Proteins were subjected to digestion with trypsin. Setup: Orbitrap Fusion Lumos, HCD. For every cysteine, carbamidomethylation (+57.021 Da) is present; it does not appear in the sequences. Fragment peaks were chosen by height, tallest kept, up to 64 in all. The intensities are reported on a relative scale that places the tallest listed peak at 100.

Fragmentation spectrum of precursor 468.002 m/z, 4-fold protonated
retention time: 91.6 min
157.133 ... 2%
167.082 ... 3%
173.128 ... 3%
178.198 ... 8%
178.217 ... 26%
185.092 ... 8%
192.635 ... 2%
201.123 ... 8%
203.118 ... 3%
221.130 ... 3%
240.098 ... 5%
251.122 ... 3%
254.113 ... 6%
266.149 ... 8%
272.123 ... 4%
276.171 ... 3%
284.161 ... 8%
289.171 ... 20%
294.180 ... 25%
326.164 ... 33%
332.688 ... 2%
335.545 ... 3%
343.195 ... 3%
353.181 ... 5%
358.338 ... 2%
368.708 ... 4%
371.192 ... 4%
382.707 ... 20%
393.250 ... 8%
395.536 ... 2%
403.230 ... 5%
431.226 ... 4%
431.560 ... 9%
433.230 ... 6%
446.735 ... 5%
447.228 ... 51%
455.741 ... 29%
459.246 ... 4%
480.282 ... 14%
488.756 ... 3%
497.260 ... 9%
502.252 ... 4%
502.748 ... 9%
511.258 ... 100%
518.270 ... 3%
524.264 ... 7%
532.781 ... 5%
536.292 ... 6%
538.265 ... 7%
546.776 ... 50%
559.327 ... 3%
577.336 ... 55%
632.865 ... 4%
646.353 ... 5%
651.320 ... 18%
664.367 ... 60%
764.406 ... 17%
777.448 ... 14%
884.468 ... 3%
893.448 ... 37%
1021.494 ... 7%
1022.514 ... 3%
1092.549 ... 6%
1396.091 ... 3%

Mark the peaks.
511.258 [b8++], 664.367 [y6+], 577.336 [y5+], 447.228 [b7++], 546.776 [b9++], 893.448 [b7+], 326.164 [b5++], 294.180 [y2+], 382.707 [b6++], 289.171 [y5++], 651.320 [b5+], 764.406 [b6+], 480.282 [y4+], 777.448 [y7+], 502.748 [b8-NH3++], 431.560 [b11+++], 185.092 [int(SP)], 266.149 [int(PSV-H2O)], 284.161 [int(PSV)], 201.123 [int(LS)], 393.250 [y3+], 538.265 [b9-NH3++], 254.113 [int(SPS-H2O)], 536.292 [b4+], 1092.549 [b9+], 646.353 [y6-H2O+], 353.181 [int(IEQ-H2O)], 431.226 [int(PSVF)], 371.192 [int(IEQ)], 272.123 [int(SPS)], 502.252 [b8-H2O++], 559.327 [y5-H2O+], 276.171 [y2-H2O+], 167.082 [int(SP-H2O)], 173.128 [int(LS-CO)], 332.688 [y6++]

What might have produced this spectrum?
1. HRLEDIEQALSPSVFK (prob. 0.99)

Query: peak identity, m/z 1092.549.
The ion b9+ accounts for m/z 1092.549: the first 9 residues (HRLEDIEQA), charge 1+.

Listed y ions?
y2, y3, y4, y5, y6 and y7.